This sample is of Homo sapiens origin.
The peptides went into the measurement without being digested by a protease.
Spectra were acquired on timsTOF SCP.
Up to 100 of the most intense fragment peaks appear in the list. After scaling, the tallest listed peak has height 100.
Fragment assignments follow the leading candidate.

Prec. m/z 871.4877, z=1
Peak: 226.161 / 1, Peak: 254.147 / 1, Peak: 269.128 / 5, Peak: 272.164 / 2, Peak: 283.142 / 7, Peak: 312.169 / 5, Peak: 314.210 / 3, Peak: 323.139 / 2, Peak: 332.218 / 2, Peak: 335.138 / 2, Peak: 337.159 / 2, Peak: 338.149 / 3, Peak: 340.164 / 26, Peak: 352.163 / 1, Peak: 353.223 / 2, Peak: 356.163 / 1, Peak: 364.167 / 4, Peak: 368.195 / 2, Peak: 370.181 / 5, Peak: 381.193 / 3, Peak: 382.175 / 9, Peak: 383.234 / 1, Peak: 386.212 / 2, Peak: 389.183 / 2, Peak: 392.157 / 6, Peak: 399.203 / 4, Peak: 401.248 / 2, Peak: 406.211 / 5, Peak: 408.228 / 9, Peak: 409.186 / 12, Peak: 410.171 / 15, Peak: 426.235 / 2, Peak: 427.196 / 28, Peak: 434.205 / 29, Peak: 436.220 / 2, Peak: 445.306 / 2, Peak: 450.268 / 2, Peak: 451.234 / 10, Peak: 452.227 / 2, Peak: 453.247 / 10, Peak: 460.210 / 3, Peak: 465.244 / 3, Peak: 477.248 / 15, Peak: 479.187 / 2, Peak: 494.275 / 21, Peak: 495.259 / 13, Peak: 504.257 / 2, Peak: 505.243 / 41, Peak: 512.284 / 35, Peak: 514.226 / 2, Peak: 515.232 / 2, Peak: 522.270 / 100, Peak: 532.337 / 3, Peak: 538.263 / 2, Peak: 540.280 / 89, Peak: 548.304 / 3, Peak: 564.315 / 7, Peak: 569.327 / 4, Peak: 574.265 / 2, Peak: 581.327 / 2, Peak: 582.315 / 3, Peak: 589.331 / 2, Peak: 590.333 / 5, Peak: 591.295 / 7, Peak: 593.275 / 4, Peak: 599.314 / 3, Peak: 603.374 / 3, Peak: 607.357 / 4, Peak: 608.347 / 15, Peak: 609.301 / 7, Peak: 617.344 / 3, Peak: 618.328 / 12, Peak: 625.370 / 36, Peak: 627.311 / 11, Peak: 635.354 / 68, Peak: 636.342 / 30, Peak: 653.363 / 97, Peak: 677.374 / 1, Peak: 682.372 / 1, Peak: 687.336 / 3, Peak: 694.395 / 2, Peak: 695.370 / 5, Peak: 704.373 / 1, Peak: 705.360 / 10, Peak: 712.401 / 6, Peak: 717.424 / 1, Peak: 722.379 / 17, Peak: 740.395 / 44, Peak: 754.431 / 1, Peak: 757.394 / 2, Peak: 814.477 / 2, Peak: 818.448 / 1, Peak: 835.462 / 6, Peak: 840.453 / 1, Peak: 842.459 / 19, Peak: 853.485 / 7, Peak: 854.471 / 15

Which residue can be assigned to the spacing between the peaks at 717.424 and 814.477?
The residue mass of proline (P) is 97.053, which matches the gap of 97.053.

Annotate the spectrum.
254.147 is int(ASI-H2O) | 269.128 is b3 | 272.164 is int(ASI) | 283.142 is int(PNA) | 312.169 is a4 | 314.210 is y3-H2O | 323.139 is b4-NH3 | 332.218 is y3 | 340.164 is b4 | 386.212 is int(NASI) | 399.203 is a5 | 401.248 is int(SIIS) | 409.186 is b5-H2O | 410.171 is b5-NH3 | 427.196 is b5 | 445.306 is y4 | 512.284 is a6 | 522.270 is b6-H2O | 532.337 is y5 | 540.280 is b6 | 603.374 is y6 | 625.370 is a7 | 635.354 is b7-H2O | 636.342 is b7-NH3 | 653.363 is b7 | 712.401 is a8 | 717.424 is y7 | 722.379 is b8-H2O | 740.395 is b8 | 814.477 is y8 | 853.485 is precursor-H2O | 854.471 is precursor-NH3

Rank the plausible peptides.
GPNASIISL (very strong, 98%)

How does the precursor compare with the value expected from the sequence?
Error in ppm: -0.8 (calculated m/z 871.4884).

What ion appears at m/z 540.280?
That's b6 at m/z 540.280, in other words the first 6 residues (GPNASI), charge 1+.

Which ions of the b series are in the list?
b3, b4, b5, b6, b7 and b8.

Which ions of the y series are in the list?
y3, y4, y5, y6, y7 and y8.